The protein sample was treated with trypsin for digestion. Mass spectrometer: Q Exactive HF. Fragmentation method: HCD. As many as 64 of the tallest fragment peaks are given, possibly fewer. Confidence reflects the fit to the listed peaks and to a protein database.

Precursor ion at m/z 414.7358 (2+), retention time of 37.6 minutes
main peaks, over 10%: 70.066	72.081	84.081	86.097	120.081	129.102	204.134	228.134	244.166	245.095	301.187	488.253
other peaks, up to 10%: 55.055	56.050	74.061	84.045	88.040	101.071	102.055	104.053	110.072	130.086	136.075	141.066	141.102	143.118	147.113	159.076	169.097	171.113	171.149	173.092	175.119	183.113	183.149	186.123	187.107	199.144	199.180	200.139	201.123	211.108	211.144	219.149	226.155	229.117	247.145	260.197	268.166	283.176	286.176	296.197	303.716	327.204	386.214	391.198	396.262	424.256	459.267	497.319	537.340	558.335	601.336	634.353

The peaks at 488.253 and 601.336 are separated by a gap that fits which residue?
Difference 113.083, in line with leucine or isoleucine (L/I) (residue mass 113.084).

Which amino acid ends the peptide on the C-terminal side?
K (lysine).

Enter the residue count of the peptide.
Length: 7 residues.

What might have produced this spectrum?
LNLPM(+15.99)PK
Est. probability: 99%
Other contenders: none in contention

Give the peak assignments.
86.097 = immonium L/I, 70.066 = immonium P, 228.134 = b2, 129.102 = y1-H2O, 488.253 = y4, 244.166 = y2, 84.081 = immonium K-NH3, 147.113 = y1, 211.108 = b2-NH3, 424.256 = y4-CH4SO, 200.139 = a2, 130.086 = y1-NH3, 601.336 = y5, 537.340 = y5-CH4SO, 391.198 = y3, 327.204 = y3-CH4SO, 226.155 = y2-H2O, 104.053 = immonium M

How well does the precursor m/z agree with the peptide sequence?
Against the calculated m/z of 414.7360, the error is -0.6 ppm.

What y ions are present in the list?
y1, y2, y3, y4 and y5.

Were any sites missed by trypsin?
No.

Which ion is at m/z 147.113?
Peak m/z 147.113 -> y1: the last residue (K), charge 1+.